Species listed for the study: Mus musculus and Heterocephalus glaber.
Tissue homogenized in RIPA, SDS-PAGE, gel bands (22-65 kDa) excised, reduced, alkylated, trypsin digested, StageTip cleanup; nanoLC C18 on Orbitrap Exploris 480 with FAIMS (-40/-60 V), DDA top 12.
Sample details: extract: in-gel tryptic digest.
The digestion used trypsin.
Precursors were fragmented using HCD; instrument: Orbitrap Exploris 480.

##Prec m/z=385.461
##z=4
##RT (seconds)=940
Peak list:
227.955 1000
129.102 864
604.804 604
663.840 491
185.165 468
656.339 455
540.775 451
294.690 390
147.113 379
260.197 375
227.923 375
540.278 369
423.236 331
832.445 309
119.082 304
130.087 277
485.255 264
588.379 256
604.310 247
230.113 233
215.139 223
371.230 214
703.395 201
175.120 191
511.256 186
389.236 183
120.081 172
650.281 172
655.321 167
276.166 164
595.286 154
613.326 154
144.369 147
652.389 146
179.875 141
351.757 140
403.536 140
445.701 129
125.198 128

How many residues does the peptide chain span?
Peptide length = 13 residues.

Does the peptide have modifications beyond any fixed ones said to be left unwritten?
No, there is none to report.

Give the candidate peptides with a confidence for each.
VLTQQHEDAKELK (99%)

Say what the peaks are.
  147.113 y1
  260.197 y2
  389.236 y3
  588.379 y5
  294.690 y5++
  703.395 y6
  832.445 y7
  485.255 y8++
  663.840 y11++
  129.102 y1-H2O
  130.087 y1-NH3
  371.230 y3-H2O
  540.278 y9-H2O++
  540.775 y9-NH3++
  604.310 y10-H2O++
  604.804 y10-NH3++
  655.321 y11-NH3++
  185.165 a2
  215.139 internal LT
  230.113 internal TQ

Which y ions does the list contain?
y1, y2, y3, y5, y6, y7, y8 and y11.

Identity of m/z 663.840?
m/z 663.840 is y11++: the last 11 residues (TQQHEDAKELK), charge 2+.